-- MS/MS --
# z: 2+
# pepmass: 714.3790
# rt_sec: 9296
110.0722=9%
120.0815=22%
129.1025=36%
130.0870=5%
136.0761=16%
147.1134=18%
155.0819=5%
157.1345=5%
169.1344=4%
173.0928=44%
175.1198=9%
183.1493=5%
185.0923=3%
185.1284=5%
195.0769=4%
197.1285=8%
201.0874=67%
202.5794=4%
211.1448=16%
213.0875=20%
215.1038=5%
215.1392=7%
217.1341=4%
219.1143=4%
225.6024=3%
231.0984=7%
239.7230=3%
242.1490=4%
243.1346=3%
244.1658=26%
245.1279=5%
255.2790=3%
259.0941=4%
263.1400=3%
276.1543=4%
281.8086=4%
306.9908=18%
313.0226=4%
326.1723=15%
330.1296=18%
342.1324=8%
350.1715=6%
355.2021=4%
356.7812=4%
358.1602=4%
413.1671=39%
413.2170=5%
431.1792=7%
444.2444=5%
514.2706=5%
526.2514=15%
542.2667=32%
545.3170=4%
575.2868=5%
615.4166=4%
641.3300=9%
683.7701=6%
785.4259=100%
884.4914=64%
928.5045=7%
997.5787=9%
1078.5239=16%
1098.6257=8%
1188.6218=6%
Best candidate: AEETIVPLMAEPK
Confidence: 99%
Chemical formula: C63H106N14O21S
Monoisotopic mass: 1426.7378 Da
Precursor mass error: +4.0 ppm
Matched intensity: 70%
Protein: Centrosome-associated protein 350 (CEP350, Q5VT06)
Location: 2891-2903
Taxon: Homo sapiens
Observed mass: 1426.743 Da
Order not fixed by the main ion series: A1-E2, P7-L8, A10-E11
Peak identities:
- y7, 785.4259
- b2, 201.0874
- y8, 884.4914
- a2, 173.0928
- b4-18, 413.1671
- y1-18, 129.1025
- PLMAE internal, 542.2667
- y2, 244.1658
- ET-18 internal, 213.0875
- b3, 330.1296
- y1, 147.1134
- PL internal, 211.1448
- b5-18, 526.2514
- y9, 997.5787
- y10, 1098.6257
- VP internal, 197.1285
- TI internal, 215.1392
- b4, 431.1792
- ET internal, 231.0984
- y1-17, 130.0870
- y4, 444.2444
- y5, 575.2868
- PL-28 internal, 183.1493
- y3-18, 355.2021
- VP-28 internal, 169.1344
- EE internal, 259.0941

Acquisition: Sampled organism(s): Homo sapiens. Proteins were cut into peptides with trypsin. The spectra were recorded with HCD fragmentation.